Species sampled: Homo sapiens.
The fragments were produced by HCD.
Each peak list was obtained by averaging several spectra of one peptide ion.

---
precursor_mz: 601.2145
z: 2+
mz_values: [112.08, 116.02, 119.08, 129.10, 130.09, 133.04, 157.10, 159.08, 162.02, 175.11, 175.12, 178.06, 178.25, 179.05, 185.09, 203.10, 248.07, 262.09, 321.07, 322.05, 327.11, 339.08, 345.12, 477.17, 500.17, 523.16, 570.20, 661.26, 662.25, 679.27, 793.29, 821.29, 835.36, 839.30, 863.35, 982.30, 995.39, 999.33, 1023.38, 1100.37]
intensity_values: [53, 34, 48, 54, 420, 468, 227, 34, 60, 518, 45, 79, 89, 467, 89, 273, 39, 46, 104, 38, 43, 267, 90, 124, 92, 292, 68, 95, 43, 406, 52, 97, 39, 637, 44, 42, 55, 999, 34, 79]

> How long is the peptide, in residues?
A total of 9 residues.

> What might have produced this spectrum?
TTC[+57.0215]C[+57.0215]RPSC[+57.0215]C[+57.0215]
Confidence: very strong

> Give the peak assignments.
133.04: immonium C(cam)
175.11: a2
179.05: y1
185.09: b2-H2O
203.10: b2
248.07: internal SC[+57.0215]
262.09: internal TC[+57.0215]
321.07: y2-H2O
339.08: y2
345.12: b3-H2O
477.17: internal C[+57.0215]C[+57.0215]R
500.17: y7^2+
523.16: b4
661.26: b5-H2O
662.25: b5-H2O M+1
679.27: b5
821.29: y6-H2O
835.36: a7
839.30: y6
863.35: b7
982.30: y7-NH3
995.39: a8
999.33: y7
1023.38: b8
1100.37: y8

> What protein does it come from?
Keratin-associated protein 4-1 (KRTAP4-1, Q9BYQ7), residues 57 to 65 (other genes whose proteins hold it: 8).

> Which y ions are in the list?
y1, y2, y6, y7 and y8.